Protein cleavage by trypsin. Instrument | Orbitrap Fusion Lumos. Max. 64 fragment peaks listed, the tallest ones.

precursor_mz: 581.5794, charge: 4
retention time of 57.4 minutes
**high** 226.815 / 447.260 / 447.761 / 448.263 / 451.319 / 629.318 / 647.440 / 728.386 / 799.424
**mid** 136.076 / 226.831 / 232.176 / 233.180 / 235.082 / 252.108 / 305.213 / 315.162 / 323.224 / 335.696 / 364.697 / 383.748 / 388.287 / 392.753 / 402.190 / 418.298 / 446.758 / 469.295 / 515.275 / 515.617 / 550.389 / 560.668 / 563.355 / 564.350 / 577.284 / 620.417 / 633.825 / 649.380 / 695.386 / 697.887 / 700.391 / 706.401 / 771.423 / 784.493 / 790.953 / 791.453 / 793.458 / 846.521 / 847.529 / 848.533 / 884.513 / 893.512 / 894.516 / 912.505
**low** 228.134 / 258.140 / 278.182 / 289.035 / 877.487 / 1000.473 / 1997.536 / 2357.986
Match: RNMINVALNNGTLQHPVK(tmtpro), very strong
Calculated mass: 2322.2915 Da
Matched intensity: 45%
Bonds covered: 11 of 17
Residues the ladder does not order: R1-M3, N10-Q14
Peak labels: int. IN at 228.134, b4^2 at 258.140, tag ion at 305.213, b5^2 at 315.162, b6^2 at 364.697, y4^2 at 392.753, b3 at 402.190, y1 at 451.319, b4 at 515.275, y2 at 550.389, b5 at 629.318, y3 at 647.440, y9^2 at 649.380, y10-NH3^2 at 697.887, a6 at 700.391, y10^2 at 706.401, b6 at 728.386, a7 at 771.423, y4 at 784.493, b7 at 799.424, a8 at 884.513, b8 at 912.505